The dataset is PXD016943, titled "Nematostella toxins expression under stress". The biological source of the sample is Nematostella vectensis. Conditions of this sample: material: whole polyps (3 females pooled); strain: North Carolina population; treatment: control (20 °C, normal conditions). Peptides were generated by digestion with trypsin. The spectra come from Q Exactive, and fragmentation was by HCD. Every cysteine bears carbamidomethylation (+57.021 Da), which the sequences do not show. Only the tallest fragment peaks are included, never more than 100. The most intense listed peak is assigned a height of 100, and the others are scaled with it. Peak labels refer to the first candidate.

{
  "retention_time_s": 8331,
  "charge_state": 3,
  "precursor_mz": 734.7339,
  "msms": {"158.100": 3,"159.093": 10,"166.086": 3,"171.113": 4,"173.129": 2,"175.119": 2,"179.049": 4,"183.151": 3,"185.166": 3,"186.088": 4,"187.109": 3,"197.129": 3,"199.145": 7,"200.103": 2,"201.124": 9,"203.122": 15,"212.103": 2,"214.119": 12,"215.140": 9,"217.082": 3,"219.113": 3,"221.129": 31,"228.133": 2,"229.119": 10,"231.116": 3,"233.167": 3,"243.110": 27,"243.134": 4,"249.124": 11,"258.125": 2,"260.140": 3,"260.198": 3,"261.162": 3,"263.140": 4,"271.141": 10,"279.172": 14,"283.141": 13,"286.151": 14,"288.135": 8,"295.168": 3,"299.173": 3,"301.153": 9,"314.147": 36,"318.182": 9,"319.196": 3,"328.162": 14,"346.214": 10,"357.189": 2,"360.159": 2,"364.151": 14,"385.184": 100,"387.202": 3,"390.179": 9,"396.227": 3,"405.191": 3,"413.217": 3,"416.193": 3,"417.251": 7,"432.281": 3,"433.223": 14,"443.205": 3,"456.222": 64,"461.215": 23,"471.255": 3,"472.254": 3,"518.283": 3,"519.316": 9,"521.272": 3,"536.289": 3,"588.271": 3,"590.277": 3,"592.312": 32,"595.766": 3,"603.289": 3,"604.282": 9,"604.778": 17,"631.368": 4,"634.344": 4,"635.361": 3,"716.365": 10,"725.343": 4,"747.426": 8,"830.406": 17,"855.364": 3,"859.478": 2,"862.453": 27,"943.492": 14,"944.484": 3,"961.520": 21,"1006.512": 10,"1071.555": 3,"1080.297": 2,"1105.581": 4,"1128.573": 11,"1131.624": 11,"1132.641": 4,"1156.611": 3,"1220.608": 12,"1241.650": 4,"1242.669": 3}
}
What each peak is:
- 319.196: y3
- 432.281: y4
- 519.316: y5
- 634.344: y6
- 747.426: y7
- 862.453: y8
- 961.520: y9
- 1131.624: y11
- 716.365: b6
- 387.202: b7++
- 830.406: b8
- 943.492: b9
- 472.254: b9++
- 1071.555: b10
- 1128.573: b11
- 1241.650: b12
- 944.484: y9-NH3
- 1242.669: y12-NH3
Likeliest peptide: KPDDFLGGLQGLVDLDSLATK
ID confidence: 99%
Mods: none; Elemental formula: C98H160N24O33; Monoisotopic mass: 2201.1580 Da; Precursor error: +9.9 ppm; Matched intensity: 17%; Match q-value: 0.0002; Protein: Uncharacterized protein (NEMVEDRAFT_v1g235477, A7SH58); Protein positions: 135-155; Stretches of unproven order: K1-L6, A19-K21